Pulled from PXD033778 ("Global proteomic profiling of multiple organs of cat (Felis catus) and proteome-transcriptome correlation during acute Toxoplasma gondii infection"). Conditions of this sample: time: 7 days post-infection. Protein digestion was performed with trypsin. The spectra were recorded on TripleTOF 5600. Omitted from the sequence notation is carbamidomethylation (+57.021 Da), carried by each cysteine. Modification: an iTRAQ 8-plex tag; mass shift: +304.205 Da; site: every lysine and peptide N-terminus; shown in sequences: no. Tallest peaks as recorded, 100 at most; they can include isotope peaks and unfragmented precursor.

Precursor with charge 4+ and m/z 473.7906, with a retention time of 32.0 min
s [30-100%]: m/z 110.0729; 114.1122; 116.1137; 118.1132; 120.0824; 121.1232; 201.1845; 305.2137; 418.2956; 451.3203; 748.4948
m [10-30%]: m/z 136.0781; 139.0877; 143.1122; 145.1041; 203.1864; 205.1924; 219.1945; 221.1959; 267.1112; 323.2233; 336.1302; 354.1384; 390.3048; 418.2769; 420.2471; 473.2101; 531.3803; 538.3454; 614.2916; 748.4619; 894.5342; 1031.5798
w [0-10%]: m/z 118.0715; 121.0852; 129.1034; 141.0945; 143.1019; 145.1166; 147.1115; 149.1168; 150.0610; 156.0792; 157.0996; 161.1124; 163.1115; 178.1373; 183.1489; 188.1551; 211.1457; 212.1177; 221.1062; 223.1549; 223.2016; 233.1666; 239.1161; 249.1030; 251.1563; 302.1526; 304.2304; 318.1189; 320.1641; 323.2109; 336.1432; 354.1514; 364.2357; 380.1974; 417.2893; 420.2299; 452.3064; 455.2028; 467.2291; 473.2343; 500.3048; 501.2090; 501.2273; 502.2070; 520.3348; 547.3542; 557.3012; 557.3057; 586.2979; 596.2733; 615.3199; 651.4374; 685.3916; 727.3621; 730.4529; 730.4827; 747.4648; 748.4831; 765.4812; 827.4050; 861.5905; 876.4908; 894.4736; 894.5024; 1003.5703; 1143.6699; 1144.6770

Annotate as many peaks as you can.
110.0729 = immonium H; 114.1122 = reporter ion; 116.1137 = reporter ion; 118.1132 = reporter ion; 305.2137 = whole tag; 336.1302 = SEH-H2O internal; 354.1384 = SEH internal; 390.3048 = a1; 418.2956 = b1; 451.3203 = y1; 501.2090 = FSEH internal; 520.3348 = y2-H2O; 531.3803 = b2; 538.3454 = y2; 651.4374 = y3; 730.4827 = y4-H2O; 747.4648 = b4-H2O; 748.4831 = y4; 765.4812 = b4; 894.5342 = b5; 1031.5798 = b6; 1144.6770 = b7

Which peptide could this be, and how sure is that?
#1 IIFSEHLPLSK	high

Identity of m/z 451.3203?
m/z 451.3203, ion y1, the last residue (K), charge 1+.